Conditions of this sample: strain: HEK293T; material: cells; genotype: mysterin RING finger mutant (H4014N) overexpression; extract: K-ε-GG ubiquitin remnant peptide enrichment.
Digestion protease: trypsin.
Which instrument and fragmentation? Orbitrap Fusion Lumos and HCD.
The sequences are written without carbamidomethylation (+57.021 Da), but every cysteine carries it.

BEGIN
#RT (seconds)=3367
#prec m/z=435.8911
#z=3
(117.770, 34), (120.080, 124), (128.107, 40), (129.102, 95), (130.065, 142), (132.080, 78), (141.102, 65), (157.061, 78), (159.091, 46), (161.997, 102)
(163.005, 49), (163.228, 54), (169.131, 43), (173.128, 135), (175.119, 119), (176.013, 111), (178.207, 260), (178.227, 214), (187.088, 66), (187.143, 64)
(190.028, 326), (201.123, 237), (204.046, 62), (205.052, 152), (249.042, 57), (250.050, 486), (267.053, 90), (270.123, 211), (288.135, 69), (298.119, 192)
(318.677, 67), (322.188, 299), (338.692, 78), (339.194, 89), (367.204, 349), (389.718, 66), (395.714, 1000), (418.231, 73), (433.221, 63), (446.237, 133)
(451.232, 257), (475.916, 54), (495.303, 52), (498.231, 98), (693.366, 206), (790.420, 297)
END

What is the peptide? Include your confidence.
EWVTPK[+114.0429]EFR
How sure: 99%
Not ruled out: none

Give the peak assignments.
imm(F): 120.080
imm(W): 159.091
internal VT-CO: 173.128
y1: 175.119
internal VT: 201.123
a2: 288.135
b2-H2O: 298.119
y2: 322.188
y5(2+): 395.714
y3-H2O: 433.221
y6(2+): 446.237
y3: 451.232
b4-H2O: 498.231
y4: 693.366
y5: 790.420

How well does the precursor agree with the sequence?
Calculated m/z 435.8911 implies an error of +0.1 ppm.